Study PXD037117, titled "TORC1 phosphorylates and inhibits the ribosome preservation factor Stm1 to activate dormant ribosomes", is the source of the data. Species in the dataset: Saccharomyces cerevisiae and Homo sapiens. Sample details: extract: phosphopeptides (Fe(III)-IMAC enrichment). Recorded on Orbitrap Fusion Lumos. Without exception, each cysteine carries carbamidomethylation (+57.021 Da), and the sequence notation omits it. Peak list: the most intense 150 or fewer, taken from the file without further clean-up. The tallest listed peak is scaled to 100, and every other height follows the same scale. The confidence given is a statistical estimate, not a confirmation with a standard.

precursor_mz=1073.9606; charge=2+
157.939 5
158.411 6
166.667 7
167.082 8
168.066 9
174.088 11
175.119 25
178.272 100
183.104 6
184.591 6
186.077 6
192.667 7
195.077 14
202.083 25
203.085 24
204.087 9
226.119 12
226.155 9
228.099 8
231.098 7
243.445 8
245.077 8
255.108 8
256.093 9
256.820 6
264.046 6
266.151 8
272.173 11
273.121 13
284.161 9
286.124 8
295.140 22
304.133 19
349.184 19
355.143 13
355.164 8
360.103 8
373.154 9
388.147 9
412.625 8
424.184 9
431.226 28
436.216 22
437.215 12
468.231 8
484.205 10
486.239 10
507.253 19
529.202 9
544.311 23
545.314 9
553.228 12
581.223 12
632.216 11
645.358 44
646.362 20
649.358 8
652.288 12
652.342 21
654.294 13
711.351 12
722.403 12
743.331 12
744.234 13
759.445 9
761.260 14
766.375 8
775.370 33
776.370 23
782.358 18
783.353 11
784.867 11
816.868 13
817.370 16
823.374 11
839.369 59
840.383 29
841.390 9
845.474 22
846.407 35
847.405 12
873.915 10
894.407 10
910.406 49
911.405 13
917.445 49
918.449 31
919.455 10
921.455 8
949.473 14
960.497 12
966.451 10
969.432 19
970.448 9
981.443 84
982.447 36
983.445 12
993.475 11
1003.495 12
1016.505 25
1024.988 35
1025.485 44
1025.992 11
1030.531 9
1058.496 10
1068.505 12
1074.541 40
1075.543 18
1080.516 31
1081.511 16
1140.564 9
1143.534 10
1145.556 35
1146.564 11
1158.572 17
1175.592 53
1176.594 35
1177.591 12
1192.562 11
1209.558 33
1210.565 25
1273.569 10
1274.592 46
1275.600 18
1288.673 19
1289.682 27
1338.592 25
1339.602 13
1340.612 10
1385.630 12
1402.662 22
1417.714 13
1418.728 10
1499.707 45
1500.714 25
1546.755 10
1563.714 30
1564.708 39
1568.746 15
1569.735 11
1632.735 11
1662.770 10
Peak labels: 175.119 y1, 349.184 y3, 436.216 y4, 507.253 y5, 654.294 y6, 839.369 y8, 910.406 y9, 981.443 y10, 1080.516 y11, 1209.558 y12, 1338.592 y13, 1563.714 y15, 304.133 b3, 775.370 y8-CH4SO, 846.407 y9-CH4SO, 917.445 y10-CH4SO, 1016.505 y11-CH4SO, 1145.556 y12-CH4SO, 1274.592 y13-CH4SO, 1402.662 y14-CH4SO, 1499.707 y15-CH4SO, 1632.735 y16-H3PO4, 816.868 y16-H3PO4++, 286.124 b3-H2O, 486.239 b5-H3PO4, 711.351 b7-H3PO4, 969.432 b9-H3PO4, 1068.505 b10-H3PO4, 355.164 internal-PQE, 484.205 internal-PQEE, 437.215 y4 isotope, 776.370 y8-CH4SO isotope, 817.370 y16-H3PO4++ isotope, 840.383 y8 isotope, 841.390 y8 2nd isotope, 847.405 y9-CH4SO isotope, 911.405 y9 isotope, 918.449 y10-CH4SO isotope, 919.455 y10-CH4SO 2nd isotope, 970.448 b9-H3PO4 isotope, 982.447 y10 isotope, 983.445 y10 2nd isotope, 1081.511 y11 isotope, 1146.564 y12-CH4SO isotope, 1210.565 y12 isotope, 1275.600 y13-CH4SO isotope, 1339.602 y13 isotope, 1340.612 y13 2nd isotope, 1500.714 y15-CH4SO isotope, 1564.708 y15 isotope
Likeliest peptide: AMTLS[Phospho]PQEEVAAGQM[Oxidation]ASSSR, 99%
PTMs: phosphorylation on S5 and oxidation on M15
Intensity explained: 47%
Order taken from the database: A1-T3, L4-S5, P6-Q7, G13-Q14